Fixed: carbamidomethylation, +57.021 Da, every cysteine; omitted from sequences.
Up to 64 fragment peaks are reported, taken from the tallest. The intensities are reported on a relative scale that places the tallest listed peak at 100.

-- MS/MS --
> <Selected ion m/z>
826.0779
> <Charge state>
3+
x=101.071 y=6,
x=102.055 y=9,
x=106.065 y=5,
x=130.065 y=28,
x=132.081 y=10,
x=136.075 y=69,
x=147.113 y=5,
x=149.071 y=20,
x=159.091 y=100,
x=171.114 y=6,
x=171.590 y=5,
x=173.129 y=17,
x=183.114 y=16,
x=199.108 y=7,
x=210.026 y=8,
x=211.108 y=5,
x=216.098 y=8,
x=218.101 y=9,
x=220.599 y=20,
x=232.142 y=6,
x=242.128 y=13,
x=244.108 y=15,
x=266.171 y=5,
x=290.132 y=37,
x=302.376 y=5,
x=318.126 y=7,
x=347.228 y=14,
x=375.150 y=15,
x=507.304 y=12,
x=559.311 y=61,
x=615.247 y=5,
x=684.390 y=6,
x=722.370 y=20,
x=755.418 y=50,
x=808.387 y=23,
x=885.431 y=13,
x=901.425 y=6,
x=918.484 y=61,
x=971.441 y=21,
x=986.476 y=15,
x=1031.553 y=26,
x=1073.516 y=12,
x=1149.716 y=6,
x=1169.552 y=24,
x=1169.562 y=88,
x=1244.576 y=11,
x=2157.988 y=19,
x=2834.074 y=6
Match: RLEWVAYISNGGGSTYYPDTVK
Estimated confidence: secure
PTMs: none; Formula: C113H166N28O35; Calculated monoisotopic mass: 2475.2070 Da; Error: +1.9 ppm; Observed mass: 2475.212 Da
Assigned peaks:
102.055,imm(E)
136.075,imm(Y)
147.113,y1+
159.091,imm(W)
171.114,VA internal
347.228,y3+
559.311,y5+
684.390,b5+
722.370,y6+
755.418,b6+
885.431,y7+
918.484,b7+
986.476,y8+
1031.553,b8+
1073.516,y9+
1169.552,y11-H2O+
1244.576,y12+

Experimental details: Proteolysis was carried out with trypsin. The data come from Orbitrap Fusion. Note that fragments of known charge are reported as if singly charged.